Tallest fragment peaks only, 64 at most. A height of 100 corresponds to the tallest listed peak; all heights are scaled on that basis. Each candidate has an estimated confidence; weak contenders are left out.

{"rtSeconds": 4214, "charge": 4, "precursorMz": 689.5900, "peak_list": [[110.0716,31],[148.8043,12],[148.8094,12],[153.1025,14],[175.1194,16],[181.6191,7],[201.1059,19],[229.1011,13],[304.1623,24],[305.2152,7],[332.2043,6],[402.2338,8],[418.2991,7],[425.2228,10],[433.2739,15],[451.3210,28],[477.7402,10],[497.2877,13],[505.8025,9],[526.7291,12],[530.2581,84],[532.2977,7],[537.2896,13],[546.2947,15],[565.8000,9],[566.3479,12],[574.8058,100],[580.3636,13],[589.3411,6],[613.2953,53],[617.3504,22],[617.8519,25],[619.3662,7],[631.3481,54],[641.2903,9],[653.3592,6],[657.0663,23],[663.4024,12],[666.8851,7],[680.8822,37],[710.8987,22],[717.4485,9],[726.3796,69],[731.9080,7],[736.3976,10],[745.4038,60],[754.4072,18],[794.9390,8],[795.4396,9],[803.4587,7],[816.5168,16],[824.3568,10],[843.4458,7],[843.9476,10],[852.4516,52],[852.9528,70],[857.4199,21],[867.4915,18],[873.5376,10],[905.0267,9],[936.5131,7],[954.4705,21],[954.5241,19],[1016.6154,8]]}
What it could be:
1. [TMTpro]-QYGTISHGIVEVDPMLT[Phospho]PEER (very strong, 99%)
Mods: a TMTpro tag on the N-terminus and phosphorylation on T17
Elemental formula: C111[13C]7H189N28[15N]2O41PS
Monoisotopic mass: 2754.3260 Da
Precursor mass error: +1.8 ppm
Bonds covered: 16 of 20
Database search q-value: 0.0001
Observed mass: 2754.331 Da
Peak identities: {"110.0716": "H immonium", "175.1194": "y1", "201.1059": "int. PM-CO", "229.1011": "int. PM", "304.1623": "y2", "305.2152": "intact tag", "433.2739": "b1", "477.7402": "y8-H3PO4++", "526.7291": "y8++", "530.2581": "y4", "537.2896": "b7-H2O++", "546.2947": "b7++", "565.8000": "b8-H2O++", "574.8058": "b8++", "613.2953": "y5-H3PO4", "631.3481": "b9++", "653.3592": "b3", "680.8822": "b10++", "726.3796": "y6-H3PO4", "736.3976": "b4-H2O", "745.4038": "b11++", "754.4072": "b4", "794.9390": "b12++", "795.4396": "b12++ M+1", "824.3568": "y6", "843.4458": "b13-H2O++", "843.9476": "b13-H2O++ M+1", "852.4516": "b13++", "852.9528": "b13++ M+1", "857.4199": "y7-H3PO4", "867.4915": "b5", "936.5131": "b6-H2O", "954.4705": "y8-H3PO4", "954.5241": "b6"}

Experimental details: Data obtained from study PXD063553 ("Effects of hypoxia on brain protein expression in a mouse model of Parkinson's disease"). Species: Mus musculus. Conditions of this sample: strain: C57BL/6J; material: substantia nigra; extract: phosphopeptide enrichment (Fe-NTA); method: TMTpro multiplex, Orbitrap LC-MS/MS; mixed conditions: alpha-synuclein monomer or preformed fibril injection, normoxia (21% oxygen) or hypoxia (11% oxygen). Enzymatic digestion was performed using trypsin. The data were collected using HCD fragmentation.